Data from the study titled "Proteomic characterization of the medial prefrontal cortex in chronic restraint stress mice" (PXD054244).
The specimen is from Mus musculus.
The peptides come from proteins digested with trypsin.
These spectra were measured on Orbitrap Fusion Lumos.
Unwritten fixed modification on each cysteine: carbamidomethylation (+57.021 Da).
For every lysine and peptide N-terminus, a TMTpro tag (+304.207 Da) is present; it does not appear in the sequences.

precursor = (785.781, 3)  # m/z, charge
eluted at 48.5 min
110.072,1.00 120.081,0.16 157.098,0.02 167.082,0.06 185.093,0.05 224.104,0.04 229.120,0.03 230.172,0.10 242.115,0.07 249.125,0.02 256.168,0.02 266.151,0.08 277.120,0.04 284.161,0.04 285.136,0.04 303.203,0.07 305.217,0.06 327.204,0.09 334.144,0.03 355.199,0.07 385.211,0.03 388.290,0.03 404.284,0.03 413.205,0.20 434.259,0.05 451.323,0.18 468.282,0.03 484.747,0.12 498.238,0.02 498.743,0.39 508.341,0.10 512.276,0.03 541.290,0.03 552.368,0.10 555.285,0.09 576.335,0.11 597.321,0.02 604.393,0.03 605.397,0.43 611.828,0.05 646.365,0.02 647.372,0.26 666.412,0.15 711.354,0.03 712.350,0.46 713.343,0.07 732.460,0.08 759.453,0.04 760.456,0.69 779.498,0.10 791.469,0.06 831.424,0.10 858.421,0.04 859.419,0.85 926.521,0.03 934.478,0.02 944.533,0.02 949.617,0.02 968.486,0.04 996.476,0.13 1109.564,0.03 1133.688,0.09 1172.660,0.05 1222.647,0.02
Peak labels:
- 451.323: y1 +K
- 552.368: y2 +T
- 666.412: y3 +N
- 779.498: y4 +I
- 1133.688: y8
- 434.259: b1 +E
- 597.321: b2 +Y
- 712.350: b3 +D
- 859.419: b4 +F
- 996.476: b5 +H
- 498.743: b5++
- 1109.564: b6 +L
- 555.285: b6++
- 1222.647: b7 +L
- 611.828: b7++
- 831.424: a4
- 968.486: a5
- 157.098: PS-CO internal
- 167.082: PS-H2O internal
- 185.093: PS internal
- 224.104: PSG-H2O internal
- 242.115: PSG internal
- 285.136: FH internal
- 355.199: LPSG internal
- 468.282: PSGII internal
- 110.072: immonium H
- 120.081: immonium F
- 305.217: intact tag
Assignment: EYDFHLLPSGIINTK
Confidence: near certain
Modifications: only the fixed ones
Chemical formula: C97[13C]14H173N21[15N]4O30
Intensity explained: 59%
Source protein: Adenylosuccinate synthetase isozyme 1 (Adss1, P28650)
Protein's organism: Mus musculus
Observed mass: 2354.321 Da
Stretches of unproven order: P8-I11